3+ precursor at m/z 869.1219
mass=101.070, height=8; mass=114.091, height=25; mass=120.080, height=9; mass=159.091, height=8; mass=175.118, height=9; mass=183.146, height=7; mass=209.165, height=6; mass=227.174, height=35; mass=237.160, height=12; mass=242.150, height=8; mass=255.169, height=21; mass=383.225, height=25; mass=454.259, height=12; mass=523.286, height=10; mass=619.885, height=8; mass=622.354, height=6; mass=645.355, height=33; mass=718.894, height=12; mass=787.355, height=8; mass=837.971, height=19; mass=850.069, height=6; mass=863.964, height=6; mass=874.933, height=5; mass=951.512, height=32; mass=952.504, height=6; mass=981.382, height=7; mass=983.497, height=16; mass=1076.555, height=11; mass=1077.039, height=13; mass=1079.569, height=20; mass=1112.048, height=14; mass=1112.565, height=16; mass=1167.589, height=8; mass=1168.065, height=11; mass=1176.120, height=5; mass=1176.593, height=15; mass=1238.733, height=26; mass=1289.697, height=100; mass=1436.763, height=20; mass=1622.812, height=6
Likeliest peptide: [+42.0106]-VLQASVLDDWFPLQGGQGQVHLR
Certainty: 90%
Other candidates: none
Formula: C118H181N33O34
Precursor mass error: -0.4 ppm
Intensity explained: 74%
Protein match: Extended synaptotagmin-1 (ESYT1, Q9BSJ8)
Residues the ladder does not order: V1-L2, S5-D9, P12-L13, G15-L22
Fragment assignments:
mass=101.070, height=8 = immonium Q; mass=114.091, height=25 = a1; mass=120.080, height=9 = immonium F; mass=159.091, height=8 = immonium W; mass=175.118, height=9 = y1; mass=183.146, height=7 = ?; mass=209.165, height=6 = ?; mass=227.174, height=35 = a2; mass=237.160, height=12 = b2-H2O; mass=242.150, height=8 = internal LQ; mass=255.169, height=21 = b2; mass=383.225, height=25 = b3; mass=454.259, height=12 = b4; mass=523.286, height=10 = b5-H2O; mass=619.885, height=8 = ?; mass=622.354, height=6 = b6-H2O; mass=645.355, height=33 = y12++; mass=718.894, height=12 = y13++; mass=787.355, height=8 = ?; mass=837.971, height=19 = ?; mass=850.069, height=6 = ?; mass=863.964, height=6 = ?; mass=874.933, height=5 = ?; mass=951.512, height=32 = y9; mass=952.504, height=6 = ?; mass=981.382, height=7 = ?; mass=983.497, height=16 = b9; mass=1076.555, height=11 = y19++; mass=1077.039, height=13 = ?; mass=1079.569, height=20 = y10; mass=1112.048, height=14 = y20++; mass=1112.565, height=16 = ?; mass=1167.589, height=8 = y21-NH3++; mass=1168.065, height=11 = ?; mass=1176.120, height=5 = ?; mass=1176.593, height=15 = ?; mass=1238.733, height=26 = ?; mass=1289.697, height=100 = y12; mass=1436.763, height=20 = y13; mass=1622.812, height=6 = y14

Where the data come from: Sampled organism(s): Homo sapiens. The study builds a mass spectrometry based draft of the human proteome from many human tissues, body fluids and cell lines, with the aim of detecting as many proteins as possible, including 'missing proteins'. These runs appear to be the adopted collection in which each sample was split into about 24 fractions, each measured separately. Protein cleavage by trypsin. Fragmentation was carried out by HCD.